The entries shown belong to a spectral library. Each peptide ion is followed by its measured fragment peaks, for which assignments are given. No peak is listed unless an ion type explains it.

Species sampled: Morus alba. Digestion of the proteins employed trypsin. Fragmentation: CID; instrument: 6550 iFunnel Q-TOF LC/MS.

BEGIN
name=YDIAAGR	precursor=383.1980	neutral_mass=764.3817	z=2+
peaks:
86.096 / 999 = imm(L/I); 136.073 / 804 = imm(Y); 185.126 / 47 = int. IA; 232.141 / 192 = y2; 251.101 / 805 = a2
279.096 / 428 = b2; 303.174 / 166 = y3; 374.214 / 643 = y4; 392.178 / 483 = b3; 487.299 / 896 = y5
584.304 / 93 = y6-H2O; 602.323 / 452 = y6
END
Match confidence: 0.98

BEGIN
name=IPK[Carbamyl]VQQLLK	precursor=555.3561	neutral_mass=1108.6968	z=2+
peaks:
70.065 / 549 = imm(P); 84.081 / 416 = imm(K-NH3); 86.096 / 415 = imm(L/I); 147.113 / 107 = y1; 211.143 / 278 = b2
450.285 / 103 = y7++; 490.297 / 436 = y8-NH3++; 498.813 / 999 = y8++; 629.397 / 103 = y5; 728.462 / 247 = y6
END
Match confidence: 0.90